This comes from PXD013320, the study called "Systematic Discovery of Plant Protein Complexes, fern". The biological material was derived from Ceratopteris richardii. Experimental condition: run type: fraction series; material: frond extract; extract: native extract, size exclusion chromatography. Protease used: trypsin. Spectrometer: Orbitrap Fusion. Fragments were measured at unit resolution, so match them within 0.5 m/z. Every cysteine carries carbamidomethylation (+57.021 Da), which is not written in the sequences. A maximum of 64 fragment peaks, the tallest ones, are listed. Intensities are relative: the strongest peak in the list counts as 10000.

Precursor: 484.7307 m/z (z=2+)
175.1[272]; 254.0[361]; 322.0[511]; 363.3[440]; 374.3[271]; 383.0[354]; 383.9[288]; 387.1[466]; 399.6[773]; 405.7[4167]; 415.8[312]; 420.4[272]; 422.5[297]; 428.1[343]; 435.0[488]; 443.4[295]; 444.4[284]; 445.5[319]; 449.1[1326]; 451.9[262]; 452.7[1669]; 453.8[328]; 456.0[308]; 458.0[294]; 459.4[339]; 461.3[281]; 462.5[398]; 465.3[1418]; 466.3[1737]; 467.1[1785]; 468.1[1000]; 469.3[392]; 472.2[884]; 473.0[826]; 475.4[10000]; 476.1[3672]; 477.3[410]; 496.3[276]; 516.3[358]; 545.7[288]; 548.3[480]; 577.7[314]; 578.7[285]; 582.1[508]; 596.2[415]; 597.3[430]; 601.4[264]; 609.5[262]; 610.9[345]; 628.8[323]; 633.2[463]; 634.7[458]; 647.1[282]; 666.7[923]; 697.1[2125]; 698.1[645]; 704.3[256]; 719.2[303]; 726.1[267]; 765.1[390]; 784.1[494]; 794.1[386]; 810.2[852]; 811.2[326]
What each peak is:
322.0 → y2
435.0 → y3
582.1 → y4
697.1 → y5
810.2 → y6
405.7 → y6++
449.1 → y7++
387.1 → b4
647.1 → b6
794.1 → b7
254.0 → b3-H2O
475.4 → precursor-H2O++
698.1 → y5 isotope
811.2 → y6 isotope
Rank 1: ASLDM[Oxidation]IM[Oxidation]R
Match confidence: secure
Elemental formula: C38H69N11O14S2 | Precursor error: +0.2 ppm | Bond coverage: 7 of 7 | Taxon: Ceratopteris richardii | Precursor neutral mass: 967.447 Da